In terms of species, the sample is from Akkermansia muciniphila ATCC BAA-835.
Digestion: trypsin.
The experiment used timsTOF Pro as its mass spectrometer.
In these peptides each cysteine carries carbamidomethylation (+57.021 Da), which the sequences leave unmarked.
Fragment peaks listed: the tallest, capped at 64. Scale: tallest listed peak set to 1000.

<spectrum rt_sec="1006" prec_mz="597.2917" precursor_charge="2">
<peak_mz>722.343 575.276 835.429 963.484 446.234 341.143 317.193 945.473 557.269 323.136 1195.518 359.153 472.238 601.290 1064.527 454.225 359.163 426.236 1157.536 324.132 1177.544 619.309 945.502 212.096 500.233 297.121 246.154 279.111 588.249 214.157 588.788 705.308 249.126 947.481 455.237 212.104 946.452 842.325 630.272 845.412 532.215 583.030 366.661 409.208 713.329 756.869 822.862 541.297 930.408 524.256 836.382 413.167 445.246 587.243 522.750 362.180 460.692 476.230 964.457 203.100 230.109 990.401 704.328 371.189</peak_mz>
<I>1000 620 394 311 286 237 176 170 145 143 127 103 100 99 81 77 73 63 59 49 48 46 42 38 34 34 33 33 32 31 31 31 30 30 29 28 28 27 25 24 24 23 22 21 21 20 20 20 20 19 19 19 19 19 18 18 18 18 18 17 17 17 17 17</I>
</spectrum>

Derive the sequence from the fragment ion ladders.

Neutral precursor mass: 1192.569 Da, from m/z 597.2917 at charge 2+.

From a start of water plus a proton (19.018), the y ions read from the C-terminal end:
y2 246.154: +227.136 = a gap (could be A + R, or L/I + N, or Q + V, in either order)
y3 317.193: +71.039 = A
y4 446.234: +129.041 = E
y5 575.276: +129.042 = E
y6 722.343: +147.067 = F
y7 835.429: +113.086 = L/I
y8 963.484: +128.055 = Q
y9 1064.527: +101.043 = T
From: last y ion; to: whole peptide (MH+); difference: 129.05 = E

In the b series, reading runs from the N-terminus and begins at a proton (1.007):
b 359.153: +358.146 = a gap (residues unknown)
b 472.238: +113.085 = L/I
b 619.309: +147.071 = F

What the steps support is ETQLFEEA{227.136}; they leave the rest open. Each L may be isoleucine.

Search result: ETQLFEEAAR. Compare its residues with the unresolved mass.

227.136: AR, 227.138 by calculation
Total: 1192.572 Da calculated, 1192.569 Da from the precursor.

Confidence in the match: confident
Peak annotations: {"y6": 722.343, "y5": 575.276, "y7": 835.429, "y8": 963.484, "y4": 446.234, "b3-H2O": 341.143, "y3": 317.193, "y8-H2O": 945.473, "y5-H2O": 557.269, "b3": 359.153, "b4": 472.238, "b5-H2O": 601.290, "y9": 1064.527, "b4-H2O": 454.225, "b5": 619.309, "y2": 246.154, "y6-NH3": 705.308, "y8-NH3": 946.452, "y7-H2O^2": 409.208, "b8-H2O": 930.408, "y9-NH3^2": 524.256, "a2": 203.100, "y6-H2O": 704.328}